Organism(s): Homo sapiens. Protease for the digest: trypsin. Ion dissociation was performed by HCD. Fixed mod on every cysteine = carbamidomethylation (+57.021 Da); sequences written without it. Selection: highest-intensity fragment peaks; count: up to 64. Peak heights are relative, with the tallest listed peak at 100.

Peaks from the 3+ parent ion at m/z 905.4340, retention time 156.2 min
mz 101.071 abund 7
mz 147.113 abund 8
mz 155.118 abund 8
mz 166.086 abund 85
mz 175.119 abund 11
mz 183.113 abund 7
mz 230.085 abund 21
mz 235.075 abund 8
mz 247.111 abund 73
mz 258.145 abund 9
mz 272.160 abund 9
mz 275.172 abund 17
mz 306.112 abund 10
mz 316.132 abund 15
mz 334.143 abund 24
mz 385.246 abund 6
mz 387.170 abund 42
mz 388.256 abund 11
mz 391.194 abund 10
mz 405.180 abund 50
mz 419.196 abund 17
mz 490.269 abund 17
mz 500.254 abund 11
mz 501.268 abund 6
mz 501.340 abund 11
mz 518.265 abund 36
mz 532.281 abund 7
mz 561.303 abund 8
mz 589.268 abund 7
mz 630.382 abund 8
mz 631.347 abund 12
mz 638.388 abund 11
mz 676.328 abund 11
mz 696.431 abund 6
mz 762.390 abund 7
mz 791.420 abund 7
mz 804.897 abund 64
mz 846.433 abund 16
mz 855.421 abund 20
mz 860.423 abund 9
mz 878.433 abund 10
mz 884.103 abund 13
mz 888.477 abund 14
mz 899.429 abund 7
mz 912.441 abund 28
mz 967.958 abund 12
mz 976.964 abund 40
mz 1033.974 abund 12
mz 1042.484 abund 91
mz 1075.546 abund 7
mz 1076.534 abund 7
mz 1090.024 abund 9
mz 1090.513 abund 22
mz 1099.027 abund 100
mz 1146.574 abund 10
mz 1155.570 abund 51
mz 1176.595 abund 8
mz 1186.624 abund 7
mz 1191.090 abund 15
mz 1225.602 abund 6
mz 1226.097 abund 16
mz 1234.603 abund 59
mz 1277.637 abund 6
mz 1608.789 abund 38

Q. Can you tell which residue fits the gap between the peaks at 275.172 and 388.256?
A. The step is 113.084; leucine or isoleucine (L/I) has residue mass 113.084 and matches it.

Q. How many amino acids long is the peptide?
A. It has 24 residues.

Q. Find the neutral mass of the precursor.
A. 2713.280 Da [(m/z − 1.00728) × 3].

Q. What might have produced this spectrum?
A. VM[+15.9949]SAILMENTPGSENHEDIELLQK (prob. 90%)

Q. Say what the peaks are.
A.
101.071	immonium Q
147.113	y1
183.113	b2-CH4SO
235.075	int M[+15.9949]S
247.111	b2
258.145	y2-NH3
272.160	int SAI
275.172	y2
306.112	int M[+15.9949]SA
316.132	b3-H2O
334.143	b3
385.246	int SAIL
387.170	b4-H2O
388.256	y3
405.180	b4
419.196	int M[+15.9949]SAI
490.269	a5
500.254	b5-H2O
501.340	y4
518.265	b5
630.382	y5
631.347	b6
762.390	b7
804.897	y14²⁺
855.421	y15²⁺
884.103	precursor-CH4SO³⁺
899.429	precursor-H2O³⁺
912.441	y16²⁺
967.958	y17-H2O²⁺
976.964	y17²⁺
1042.484	y18²⁺
1090.024	y19-H2O²⁺
1090.513	y19-NH3²⁺
1099.027	y19²⁺
1155.570	y20²⁺
1191.090	y21²⁺
1225.602	y22-H2O²⁺
1226.097	y22-NH3²⁺
1234.603	y22²⁺
1608.789	y14

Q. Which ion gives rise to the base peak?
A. The signal at m/z 1099.027 is annotated y19²⁺: the last 19 residues (LMENTPGSENHEDIELLQK), charge 2+.